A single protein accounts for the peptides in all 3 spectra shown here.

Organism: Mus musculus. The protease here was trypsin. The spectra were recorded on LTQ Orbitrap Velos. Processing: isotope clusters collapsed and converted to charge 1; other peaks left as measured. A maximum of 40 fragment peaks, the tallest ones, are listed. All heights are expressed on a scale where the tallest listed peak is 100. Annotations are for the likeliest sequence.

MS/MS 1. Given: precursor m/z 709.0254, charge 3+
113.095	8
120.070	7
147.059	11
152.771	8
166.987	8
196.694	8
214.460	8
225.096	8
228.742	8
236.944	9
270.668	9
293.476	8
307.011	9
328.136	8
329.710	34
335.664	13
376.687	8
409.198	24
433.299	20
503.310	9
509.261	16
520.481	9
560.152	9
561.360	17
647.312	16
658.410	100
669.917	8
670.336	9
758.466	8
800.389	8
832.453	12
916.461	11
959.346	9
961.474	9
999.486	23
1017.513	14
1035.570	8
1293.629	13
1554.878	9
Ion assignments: 433.299 [y2], 561.360 [y4], 658.410 [y5], 329.710 [y5++], 832.453 [y6], 335.664 [b3++], 409.198 [b4++], 916.461 [b5], 1017.513 [b6], 509.261 [b6++], 1293.629 [b8], 647.312 [b8++], 999.486 [b6-H2O]
Ranking:
#1 [TMT6plex]-C[Propionamide]HEFVTFEC[Propionamide]PGAGK[TMT6plex] | 0.99

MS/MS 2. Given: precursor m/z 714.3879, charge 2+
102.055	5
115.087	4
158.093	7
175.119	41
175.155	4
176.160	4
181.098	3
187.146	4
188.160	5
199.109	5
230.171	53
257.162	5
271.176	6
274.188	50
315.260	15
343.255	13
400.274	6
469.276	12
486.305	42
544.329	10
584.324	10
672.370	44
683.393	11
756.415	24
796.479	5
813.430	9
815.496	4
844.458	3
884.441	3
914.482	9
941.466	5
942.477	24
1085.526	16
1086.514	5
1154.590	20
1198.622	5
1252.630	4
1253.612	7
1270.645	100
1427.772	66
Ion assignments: 175.119 [y1], 486.305 [y4], 672.370 [y6], 884.441 [y8], 941.466 [y9], 1085.526 [y11], 343.255 [b1], 400.274 [b2], 544.329 [b4], 756.415 [b6], 813.430 [b7], 942.477 [b8], 158.093 [y1-NH3], 271.176 [y2-NH3], 469.276 [y4-NH3], 315.260 [a1], 914.482 [a8], 1427.772 [p], 181.098 [internal PT-H2O], 199.109 [internal PT], 102.055 [immonium E], 230.171 [cleaved tag]
Ranking:
#1 [TMT6plex]-LGSGPDGEPTIR | 0.99

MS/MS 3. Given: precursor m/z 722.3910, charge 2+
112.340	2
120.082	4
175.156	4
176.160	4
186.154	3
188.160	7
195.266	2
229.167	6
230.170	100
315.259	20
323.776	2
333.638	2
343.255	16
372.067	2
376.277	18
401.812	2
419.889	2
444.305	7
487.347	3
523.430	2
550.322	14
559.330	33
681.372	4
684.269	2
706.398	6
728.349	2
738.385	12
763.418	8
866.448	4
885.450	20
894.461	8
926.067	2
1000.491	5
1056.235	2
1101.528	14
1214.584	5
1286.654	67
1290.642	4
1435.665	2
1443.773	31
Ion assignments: 376.277 [y1], 550.322 [y2], 681.372 [y3], 738.385 [y4], 885.450 [y5], 1000.491 [y6], 1101.528 [y7], 343.255 [b1], 444.305 [b2], 559.330 [b3], 706.398 [b4], 763.418 [b5], 894.461 [b6], 315.259 [a1], 1443.773 [p], 120.082 [immonium F], 230.170 [cleaved tag]
Ranking:
#1 [TMT6plex]-ITDFGMC[Propionamide]K[TMT6plex] | 0.99

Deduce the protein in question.
Protein kinase C gamma type (Prkcg, P63318).

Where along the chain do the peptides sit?
CHEFVTFECPGAGK (77-90), ITDFGMCK (496-503), LGSGPDGEPTIR (598-609).

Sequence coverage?
The coverage comes to 34 of 697 residues, or 5%.